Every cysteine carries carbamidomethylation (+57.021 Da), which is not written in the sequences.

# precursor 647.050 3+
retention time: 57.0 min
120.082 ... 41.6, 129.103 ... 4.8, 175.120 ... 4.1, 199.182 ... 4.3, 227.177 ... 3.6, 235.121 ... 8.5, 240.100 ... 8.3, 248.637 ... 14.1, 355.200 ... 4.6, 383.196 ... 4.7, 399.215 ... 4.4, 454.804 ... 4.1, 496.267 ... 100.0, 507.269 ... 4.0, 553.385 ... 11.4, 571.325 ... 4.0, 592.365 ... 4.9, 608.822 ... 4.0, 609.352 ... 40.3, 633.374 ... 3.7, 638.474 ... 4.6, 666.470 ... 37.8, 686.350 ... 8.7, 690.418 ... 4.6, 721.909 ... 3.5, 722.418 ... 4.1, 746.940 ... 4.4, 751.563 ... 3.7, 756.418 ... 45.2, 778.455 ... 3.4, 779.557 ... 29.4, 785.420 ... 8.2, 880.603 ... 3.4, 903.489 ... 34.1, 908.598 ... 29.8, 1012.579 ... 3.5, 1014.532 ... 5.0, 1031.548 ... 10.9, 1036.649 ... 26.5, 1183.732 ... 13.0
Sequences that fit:
- [+42.0106]-KRILLLEQFFLPHSR (98%)
Calculated monoisotopic mass: 1938.1203 Da; Matched intensity: 87%; Bond coverage: 10 of 14; Neutral mass: 1938.128 Da
Identified fragments: imm F = 120.082, y1 = 175.120, IL-CO internal = 199.182, IL internal = 227.177, PH internal = 235.121, y4 2+ = 248.637, y3 = 399.215, b7 2+ = 454.804, y4 = 496.267, y8-H2O 2+ = 507.269, b4 = 553.385, b9 2+ = 592.365, y5 = 609.352, a5 = 638.474, b5 = 666.470, a6 = 751.563, y6 = 756.418, b6 = 779.557, a7 = 880.603, y7 = 903.489, b7 = 908.598, y8-NH3 = 1014.532, y8 = 1031.548, b8 = 1036.649, b9 = 1183.732

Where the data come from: The sample was prepared from Homo sapiens. For digestion, trypsin was used. Fragmentation type: HCD.